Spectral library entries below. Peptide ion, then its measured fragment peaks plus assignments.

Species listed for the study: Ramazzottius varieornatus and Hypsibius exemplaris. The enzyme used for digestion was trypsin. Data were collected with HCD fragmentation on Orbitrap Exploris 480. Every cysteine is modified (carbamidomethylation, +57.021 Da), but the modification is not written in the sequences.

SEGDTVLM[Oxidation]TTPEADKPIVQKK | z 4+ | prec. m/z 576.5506
171.076 (17%)
180.102 (17%)
189.087 (71%) "a2"
199.107 (10%) "int(TP)"
217.082 (51%) "b2"
227.103 (14%) "int(PE)"
231.079 (8%) "int(M[Oxidation]T-H2O)"
249.090 (12%) "int(M[Oxidation]T)"
256.093 (10%) "b3-H2O"
261.126 (9%) "int(LM[Oxidation])"
274.104 (22%) "b3"
275.208 (11%) "y2"
298.140 (9%) "int(PEA)"
355.160 (10%)
373.171 (7%) "int(GDTV)"
389.131 (9%) "b4"
413.167 (14%) "int(PEAD)"
418.248 (16%) "y11+++"
472.165 (9%) "b5-H2O"
490.179 (10%) "b5"
502.336 (7%) "y4"
541.261 (10%) "int(PEADK)"
553.225 (8%)
571.235 (15%) "b6-H2O"
589.246 (16%) "b6"
626.867 (100%) "y11++"
677.389 (17%) "y12++"
702.326 (10%) "b7"
712.474 (27%) "y6"
727.916 (23%) "y13++"
769.437 (8%) "y14-CH4SO++"
792.425 (11%) "y14-H2O++"
801.432 (21%) "y14++"
840.584 (9%)
848.971 (8%) "y15-H2O++"
849.491 (8%)
850.477 (7%)
857.975 (11%) "y15++"
1026.632 (14%) "y9"
1252.727 (26%) "y11"
Match confidence: 0.99

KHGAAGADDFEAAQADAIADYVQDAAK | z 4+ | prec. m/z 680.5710
187.071 (12%) "int(AD)"
200.104 (22%) "int(AQ)"
218.151 (10%) "y2"
251.103 (14%)
271.140 (10%) "int(AAQ)"
289.188 (14%) "y3"
315.130 (22%) "int(QAD)"
350.137 (12%) "int(ADY)"
369.141 (12%)
386.165 (16%) "int(AQAD)"
404.217 (18%) "y4"
412.188 (11%) "b9++"
457.206 (11%) "b14+++"
485.722 (14%) "b10++"
514.263 (14%) "y5-H2O"
515.252 (15%) "y5-NH3"
532.273 (37%) "y5"
550.244 (42%) "b11++"
585.764 (50%) "b12++"
621.282 (43%) "b13++"
629.793 (11%)
631.343 (55%) "y6"
685.309 (36%) "b14++"
720.828 (21%) "b15++"
769.837 (12%) "b16-NH3++"
778.344 (62%) "b16++"
794.406 (33%) "y7"
805.352 (10%) "b9-H2O"
813.864 (43%) "b17++"
814.360 (49%) "b17++ M+1"
823.369 (25%) "b9"
909.433 (74%) "y8"
963.448 (11%) "b20++"
970.441 (16%) "b10"
980.469 (100%) "y9"
982.464 (16%)
1093.531 (15%)
1099.471 (19%) "b11"
1170.524 (18%) "b12"
1241.555 (25%) "b13"
Match confidence: 0.99

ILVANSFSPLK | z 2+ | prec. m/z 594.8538
129.103 (3%) "y1-H2O"
130.087 (2%) "y1-NH3"
136.076 (3%)
143.118 (13%) "int(VA-CO)"
147.113 (7%) "y1"
169.255 (2%)
171.113 (9%) "int(VA)"
174.358 (2%)
185.165 (9%) "int(LV-CO)"
186.089 (3%) "int(AN)"
198.133 (3%)
199.181 (97%) "a2"
199.205 (4%)
211.145 (4%) "int(PL)"
213.160 (4%) "int(LV)"
227.176 (72%) "b2"
272.173 (4%)
326.244 (10%) "b3"
357.251 (30%) "y3"
363.106 (3%)
444.281 (18%) "y4"
463.477 (2%)
591.351 (4%) "y5"
678.384 (11%) "y6"
699.460 (3%)
700.464 (4%)
717.363 (3%)
775.399 (4%) "y7-NH3"
791.413 (3%)
792.427 (30%) "y7"
829.521 (4%)
846.440 (4%) "y8-NH3"
847.430 (3%)
863.465 (67%) "y8"
944.514 (4%) "y9-H2O"
962.531 (100%) "y9"
1017.586 (3%)
1075.619 (17%) "y10"
Match confidence: 0.99

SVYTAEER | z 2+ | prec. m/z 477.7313
102.055 (2%) "immonium E"
114.092 (3%)
136.062 (2%)
136.076 (39%) "immonium Y"
152.836 (1%)
159.113 (100%) "a2"
175.118 (8%) "y1"
187.108 (25%) "b2"
192.101 (3%)
237.123 (8%) "int(YT-CO)"
265.117 (4%) "int(YT)"
304.163 (13%) "y2"
375.676 (5%) "y6-H2O++"
376.171 (2%) "y6-NH3++"
384.681 (2%) "y6++"
385.179 (2%)
433.205 (6%) "y3"
504.244 (21%) "y4"
505.239 (3%)
605.289 (37%) "y5"
615.273 (2%)
617.504 (2%)
750.342 (10%) "y6-H2O"
768.353 (95%) "y6"
Match confidence: 0.99